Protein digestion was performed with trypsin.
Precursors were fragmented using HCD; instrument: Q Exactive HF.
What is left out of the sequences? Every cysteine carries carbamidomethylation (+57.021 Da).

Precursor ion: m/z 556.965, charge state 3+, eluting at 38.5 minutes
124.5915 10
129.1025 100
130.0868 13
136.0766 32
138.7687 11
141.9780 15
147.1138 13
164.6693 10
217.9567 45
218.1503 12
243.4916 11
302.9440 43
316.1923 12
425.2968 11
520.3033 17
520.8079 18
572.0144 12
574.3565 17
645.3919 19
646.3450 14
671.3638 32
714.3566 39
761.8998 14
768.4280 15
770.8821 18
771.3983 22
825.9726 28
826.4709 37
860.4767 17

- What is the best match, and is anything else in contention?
  - KLSSETYSQAKDLAK - 99%

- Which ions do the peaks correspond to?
  129.1025: y1-H2O, 130.0868: y1-NH3, 136.0766: immonium Y, 147.1138: y1, 218.1503: y2, 574.3565: y5, 645.3919: y6, 646.3450: b6, 714.3566: y13^2+, 761.8998: b14^2+, 770.8821: y14^2+, 860.4767: y8

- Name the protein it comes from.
  RNA cytosine C(5)-methyltransferase NSUN2 (NSUN2, Q08J23), residues 640 to 654.

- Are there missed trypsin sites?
  2 missed: after K1 and K11.